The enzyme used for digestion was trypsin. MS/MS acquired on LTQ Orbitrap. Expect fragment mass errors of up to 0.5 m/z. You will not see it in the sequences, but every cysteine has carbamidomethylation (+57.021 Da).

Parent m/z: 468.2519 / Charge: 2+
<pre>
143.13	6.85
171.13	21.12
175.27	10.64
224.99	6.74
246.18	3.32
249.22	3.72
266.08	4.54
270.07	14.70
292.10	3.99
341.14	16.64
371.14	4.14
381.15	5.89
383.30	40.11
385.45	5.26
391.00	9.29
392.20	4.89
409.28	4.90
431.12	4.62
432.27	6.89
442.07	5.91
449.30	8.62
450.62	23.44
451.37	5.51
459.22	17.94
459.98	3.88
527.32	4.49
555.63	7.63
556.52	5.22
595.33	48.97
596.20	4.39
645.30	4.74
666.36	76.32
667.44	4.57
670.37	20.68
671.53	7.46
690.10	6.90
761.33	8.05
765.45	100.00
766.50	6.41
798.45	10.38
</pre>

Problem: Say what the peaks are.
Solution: 175.27 = y1 +R; 246.18 = y2 +A; 409.28 = y3 +Y; 595.33 = y5 +EG; 666.36 = y6 +A; 765.45 = y7 +V; 383.30 = y7++; 171.13 = b2 +AV; 270.07 = b3 +V; 341.14 = b4 +A; 527.32 = b6 +EG; 761.33 = b8 +YA; 449.30 = y4-NH3; 143.13 = a2; 459.22 = p-H2O++; 596.20 = y5 isotope; 667.44 = y6 isotope; 766.50 = y7 isotope

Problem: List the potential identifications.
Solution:
1. AVVAEGYAR (prob. 99%)

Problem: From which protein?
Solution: 3-isopropylmalate dehydratase (Os02g0655300, A3A9R2), residues 167 to 175 (not unique: other genes encoding it, 1).

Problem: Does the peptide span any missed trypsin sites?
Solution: There are none.